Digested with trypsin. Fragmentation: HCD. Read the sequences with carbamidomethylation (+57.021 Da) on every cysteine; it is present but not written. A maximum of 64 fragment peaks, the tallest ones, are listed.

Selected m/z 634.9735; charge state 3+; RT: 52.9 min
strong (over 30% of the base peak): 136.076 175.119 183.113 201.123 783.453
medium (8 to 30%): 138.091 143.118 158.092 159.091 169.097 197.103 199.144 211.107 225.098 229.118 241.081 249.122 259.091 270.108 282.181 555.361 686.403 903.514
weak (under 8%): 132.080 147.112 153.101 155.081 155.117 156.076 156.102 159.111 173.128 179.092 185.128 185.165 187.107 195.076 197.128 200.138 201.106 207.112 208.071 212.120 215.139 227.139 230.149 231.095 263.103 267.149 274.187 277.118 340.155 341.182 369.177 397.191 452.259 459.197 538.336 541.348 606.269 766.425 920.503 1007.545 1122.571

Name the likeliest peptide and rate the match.
EVEEFFDSHPMPAIVR
Reliability: 0.99

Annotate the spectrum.
y1+ +R 175.119 | y2+ +V 274.187 | y5+ +PAI 555.361 | y6+ +M 686.403 | y7+ +P 783.453 | y9+ +SH 1007.545 | y10+ +D 1122.571 | b2+ +EV 229.118 | y1-NH3+ 158.092 | y5-NH3+ 538.336 | y7-NH3+ 766.425 | b2-H2O+ 211.107 | a2+ 201.123 | internal-PAI 282.181 | internal-PMPA 397.191

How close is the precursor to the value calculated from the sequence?
The theoretical value, m/z 634.9733, yields a relative error of +0.3 ppm.

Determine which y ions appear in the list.
y1, y2, y5, y6, y7, y9 and y10.

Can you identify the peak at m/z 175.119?
You are looking at y1+ at m/z 175.119, which corresponds to the last residue (R), charge 1+.

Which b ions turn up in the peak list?
b2.